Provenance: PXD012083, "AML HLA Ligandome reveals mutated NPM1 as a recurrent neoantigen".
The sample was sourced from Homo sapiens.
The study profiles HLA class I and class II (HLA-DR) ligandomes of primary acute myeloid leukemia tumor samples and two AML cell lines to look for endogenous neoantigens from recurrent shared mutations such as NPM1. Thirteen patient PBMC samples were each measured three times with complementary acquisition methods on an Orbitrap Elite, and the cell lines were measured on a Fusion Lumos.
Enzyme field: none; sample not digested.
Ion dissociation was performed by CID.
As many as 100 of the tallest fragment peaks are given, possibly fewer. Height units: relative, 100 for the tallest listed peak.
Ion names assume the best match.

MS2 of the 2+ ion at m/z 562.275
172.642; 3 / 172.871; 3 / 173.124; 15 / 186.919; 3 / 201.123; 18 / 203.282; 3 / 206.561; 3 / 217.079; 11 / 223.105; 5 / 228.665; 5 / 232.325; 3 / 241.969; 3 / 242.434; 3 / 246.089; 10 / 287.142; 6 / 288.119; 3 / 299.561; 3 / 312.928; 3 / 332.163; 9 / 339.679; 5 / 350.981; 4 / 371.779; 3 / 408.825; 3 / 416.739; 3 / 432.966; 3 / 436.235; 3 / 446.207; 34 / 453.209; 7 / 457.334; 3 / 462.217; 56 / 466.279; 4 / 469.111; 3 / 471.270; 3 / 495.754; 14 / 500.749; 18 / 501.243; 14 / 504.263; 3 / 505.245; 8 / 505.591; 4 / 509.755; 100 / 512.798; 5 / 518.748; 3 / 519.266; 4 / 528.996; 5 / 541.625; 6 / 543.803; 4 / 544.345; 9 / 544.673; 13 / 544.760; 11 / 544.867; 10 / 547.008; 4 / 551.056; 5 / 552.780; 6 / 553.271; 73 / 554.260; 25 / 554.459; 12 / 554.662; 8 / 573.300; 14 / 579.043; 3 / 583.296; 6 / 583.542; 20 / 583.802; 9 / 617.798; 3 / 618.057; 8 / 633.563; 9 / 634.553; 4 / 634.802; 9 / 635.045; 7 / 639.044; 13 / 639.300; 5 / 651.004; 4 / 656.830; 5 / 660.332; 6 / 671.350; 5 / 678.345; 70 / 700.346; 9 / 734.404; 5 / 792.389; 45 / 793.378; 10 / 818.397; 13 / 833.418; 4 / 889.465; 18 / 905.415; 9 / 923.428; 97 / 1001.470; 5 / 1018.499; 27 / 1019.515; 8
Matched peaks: 678.345 -> y6, 339.679 -> y6++, 792.389 -> y7, 923.428 -> y8, 462.217 -> y8++, 201.123 -> b2, 332.163 -> b3, 446.207 -> b4, 671.350 -> b6, 889.465 -> b8, 1018.499 -> b9, 509.755 -> b9++, 217.079 -> y2-H2O, 288.119 -> y3-H2O, 660.332 -> y6-H2O, 905.415 -> y8-H2O, 453.209 -> y8-H2O++, 1001.470 -> b9-NH3, 500.749 -> b9-H2O++, 501.243 -> b9-NH3++, 553.271 -> precursor-H2O++, 246.089 -> internal MN, 573.300 -> internal PKFAE
Hits: {"TVMNPKFAES": "confident, 99%"}
Modifications: none
Chemical formula: C49H78N12O16S
Calculated monoisotopic mass: 1122.5379 Da
Cleavages seen: 6 of 9
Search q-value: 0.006
Protein: Integrin beta-2 (ITGB2, P05107)